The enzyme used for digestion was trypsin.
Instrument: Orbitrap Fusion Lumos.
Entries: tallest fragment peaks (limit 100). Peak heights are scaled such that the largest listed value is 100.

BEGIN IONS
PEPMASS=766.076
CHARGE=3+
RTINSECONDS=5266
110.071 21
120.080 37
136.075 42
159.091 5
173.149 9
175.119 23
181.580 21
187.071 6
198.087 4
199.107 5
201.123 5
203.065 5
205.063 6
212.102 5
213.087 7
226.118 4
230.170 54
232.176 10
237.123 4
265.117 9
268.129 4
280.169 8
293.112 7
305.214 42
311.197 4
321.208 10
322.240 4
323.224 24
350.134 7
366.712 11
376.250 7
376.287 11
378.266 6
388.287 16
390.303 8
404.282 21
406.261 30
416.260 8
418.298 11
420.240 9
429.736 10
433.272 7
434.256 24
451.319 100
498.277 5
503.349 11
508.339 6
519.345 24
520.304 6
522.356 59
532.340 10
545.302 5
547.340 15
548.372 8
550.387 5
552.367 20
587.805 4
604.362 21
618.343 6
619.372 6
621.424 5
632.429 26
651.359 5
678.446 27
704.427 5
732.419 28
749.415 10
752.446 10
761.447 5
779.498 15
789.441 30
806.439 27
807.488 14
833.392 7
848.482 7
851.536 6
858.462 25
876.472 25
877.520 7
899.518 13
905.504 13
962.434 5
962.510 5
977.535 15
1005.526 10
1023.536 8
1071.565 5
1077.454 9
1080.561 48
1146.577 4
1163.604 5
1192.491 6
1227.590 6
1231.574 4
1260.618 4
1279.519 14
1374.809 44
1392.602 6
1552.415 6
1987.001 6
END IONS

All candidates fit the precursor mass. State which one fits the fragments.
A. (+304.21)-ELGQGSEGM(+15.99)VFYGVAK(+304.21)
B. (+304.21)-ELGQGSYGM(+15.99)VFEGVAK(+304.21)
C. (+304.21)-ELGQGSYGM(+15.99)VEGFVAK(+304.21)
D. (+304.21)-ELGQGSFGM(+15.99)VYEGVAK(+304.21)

Option D: (+304.21)-ELGQGSFGM(+15.99)VYEGVAK(+304.21).

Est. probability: 99%
Peak identities: 120.08 [imm F], 136.08 [imm Y], 187.07 [internal EG], 205.06 [internal GM(+15.99)], 265.12 [internal YE-CO], 293.11 [internal YE], 305.21 [whole tag], 350.13 [internal YEG], 406.26 [a_1+], 434.26 [b_1+], 451.32 [y_1+], 519.35 [a_2+], 522.36 [y_2+], 547.34 [b_2+], 604.36 [b_3+], 621.42 [y_3+], 678.45 [y_4+], 704.43 [a_4+], 732.42 [b_4+], 761.45 [a_5+], 789.44 [b_5+], 807.49 [y_5+], 848.48 [a_6+], 858.46 [b_6-H2O+], 876.47 [b_6+], 1005.53 [b_7-H2O+], 1023.54 [b_7+], 1080.56 [b_8+], 1163.60 [b_9-CH4SO+], 1227.59 [b_9+]